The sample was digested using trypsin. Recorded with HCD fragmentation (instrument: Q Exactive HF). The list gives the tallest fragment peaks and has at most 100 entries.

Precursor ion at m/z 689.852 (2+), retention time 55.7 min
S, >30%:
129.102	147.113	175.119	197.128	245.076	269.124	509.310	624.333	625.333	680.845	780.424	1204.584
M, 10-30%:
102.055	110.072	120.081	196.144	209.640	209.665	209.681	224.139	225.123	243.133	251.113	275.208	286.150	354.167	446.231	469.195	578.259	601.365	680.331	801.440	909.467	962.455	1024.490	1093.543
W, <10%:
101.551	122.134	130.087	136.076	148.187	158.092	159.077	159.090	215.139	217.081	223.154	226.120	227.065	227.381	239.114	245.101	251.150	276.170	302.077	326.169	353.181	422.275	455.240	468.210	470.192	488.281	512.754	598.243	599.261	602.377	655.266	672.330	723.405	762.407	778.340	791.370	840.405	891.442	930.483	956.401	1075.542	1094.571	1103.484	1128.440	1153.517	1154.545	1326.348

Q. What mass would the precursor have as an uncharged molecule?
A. In daltons, 1377.689, from (m/z − 1.00728) × 2.

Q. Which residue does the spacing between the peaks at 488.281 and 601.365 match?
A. Observed 113.084, residue mass 113.084, matched to leucine or isoleucine (L/I).

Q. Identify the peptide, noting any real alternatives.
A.
- ERYEAELALER | near certain, 99%

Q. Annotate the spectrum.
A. 102.055 -> a1 | 136.076 -> Imm-Y | 158.092 -> y1-NH3 | 175.119 -> y1 | 269.124 -> b2-NH3 | 286.150 -> b2 | 488.281 -> y4 | 578.259 -> b4 | 601.365 -> y5 | 625.333 -> y10++ | 680.845 -> p-H2O++ | 778.340 -> b6 | 801.440 -> y7 | 930.483 -> y8 | 962.455 -> b8 | 1075.542 -> b9 | 1093.543 -> y9 | 1204.584 -> b10

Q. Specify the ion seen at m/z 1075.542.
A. Peak at m/z 1075.542, assigned b9: the first 9 residues (ERYEAELAL), charge 1+.

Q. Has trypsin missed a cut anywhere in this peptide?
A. Total missed: 1 (after R2).

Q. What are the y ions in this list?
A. y1, y4, y5, y7, y8, y9 and y10.

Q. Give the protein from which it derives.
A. Ubiquitin-conjugating enzyme family protein (At1g51730, Q9C8I1), residues 163 to 173.